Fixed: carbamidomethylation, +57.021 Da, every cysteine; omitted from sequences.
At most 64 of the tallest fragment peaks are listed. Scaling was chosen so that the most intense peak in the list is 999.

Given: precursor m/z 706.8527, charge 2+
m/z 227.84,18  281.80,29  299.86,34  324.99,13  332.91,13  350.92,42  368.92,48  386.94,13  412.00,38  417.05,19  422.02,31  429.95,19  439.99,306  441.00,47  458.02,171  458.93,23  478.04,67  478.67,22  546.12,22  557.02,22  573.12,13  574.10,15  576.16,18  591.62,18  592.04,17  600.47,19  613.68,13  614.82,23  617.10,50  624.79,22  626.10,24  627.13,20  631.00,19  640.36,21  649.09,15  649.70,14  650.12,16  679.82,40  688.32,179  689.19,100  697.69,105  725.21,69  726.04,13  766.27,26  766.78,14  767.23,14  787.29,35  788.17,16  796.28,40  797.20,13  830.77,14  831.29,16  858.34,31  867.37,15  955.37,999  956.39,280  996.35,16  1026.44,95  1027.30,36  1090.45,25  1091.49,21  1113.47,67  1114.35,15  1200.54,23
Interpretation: DPSSAPAVAAELER, 99%
Modifications: none; Theoretical neutral mass: 1411.6943 Da; Precursor error: -2.5 ppm; Residues whose order the peaks leave open: D1-P2, L12-R14
Peak labels: 546.12 = y4; 617.10 = y5; 688.32 = y6; 787.29 = y7; 858.34 = y8; 955.37 = y9; 1026.44 = y10; 1113.47 = y11; 1200.54 = y12; 299.86 = b3; 458.02 = b5; 626.10 = b7; 725.21 = b8; 796.28 = b9; 996.35 = b11; 368.92 = b4-H2O; 439.99 = b5-H2O; 697.69 = p-H2O(2+); 458.93 = b5 13C; 689.19 = y6 13C; 726.04 = b8 13C; 788.17 = y7 13C; 797.20 = b9 13C; 956.39 = y9 13C; 1027.30 = y10 13C; 1114.35 = y11 13C

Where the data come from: The biological material was derived from Rhizobium cf. leguminosarum. Conditions of this sample: material: whole cell lysate; treatment: sulfoquinovose. For digestion, trypsin was used. Spectra from LTQ Orbitrap Elite, fragmentation method CID. MS2 resolution: low (0.5 m/z tolerance).